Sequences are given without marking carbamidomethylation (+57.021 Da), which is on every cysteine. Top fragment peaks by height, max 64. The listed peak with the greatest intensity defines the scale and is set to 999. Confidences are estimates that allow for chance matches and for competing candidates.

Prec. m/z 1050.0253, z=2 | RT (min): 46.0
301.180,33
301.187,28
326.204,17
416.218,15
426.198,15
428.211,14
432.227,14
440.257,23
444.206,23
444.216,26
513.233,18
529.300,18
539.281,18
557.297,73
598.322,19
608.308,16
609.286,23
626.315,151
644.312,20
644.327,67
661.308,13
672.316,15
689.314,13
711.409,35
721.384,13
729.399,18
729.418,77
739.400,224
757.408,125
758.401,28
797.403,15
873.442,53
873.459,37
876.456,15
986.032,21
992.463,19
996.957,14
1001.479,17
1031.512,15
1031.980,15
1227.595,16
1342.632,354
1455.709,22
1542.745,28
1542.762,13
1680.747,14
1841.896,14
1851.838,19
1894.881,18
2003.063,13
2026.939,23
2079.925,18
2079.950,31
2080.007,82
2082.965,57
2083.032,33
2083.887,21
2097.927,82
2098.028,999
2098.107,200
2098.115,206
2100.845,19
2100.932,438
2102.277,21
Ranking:
1) SGIGEISIPENEPGSSIMPGK: 0.90
Mods: none; Elemental formula: C89H147N23O33S; Monoisotopic mass: 2098.0252 Da; Error: +5.1 ppm; Intensity explained: 31%; Source protein: Fumarate hydratase class II (fumC, A0A3M7LEN2); Position in protein: 304-324; Taxon: Chryseobacterium nematophagum; Measured neutral mass: 2098.036 Da
Fragment annotation:
- y3, 301.187
- y4, 432.227
- y9, 873.442
- y13, 1342.632
- y14, 1455.709
- y15, 1542.745
- y18, 1841.896
- b5, 444.206
- b6, 557.297
- b7, 644.327
- b8, 757.408
- b5-H2O, 426.198
- b6-H2O, 539.281
- b7-H2O, 626.315
- b8-H2O, 739.400
- a6, 529.300
- a8, 729.418

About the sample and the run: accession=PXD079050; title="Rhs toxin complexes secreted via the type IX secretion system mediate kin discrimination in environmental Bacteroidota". Sample source (organism): Chryseobacterium nematophagum. Sample details: material: culture supernatant (secreted proteins); time: overnight culture; extract: TCA precipitation. The peptides result from digestion with trypsin. Data acquired on timsTOF HT.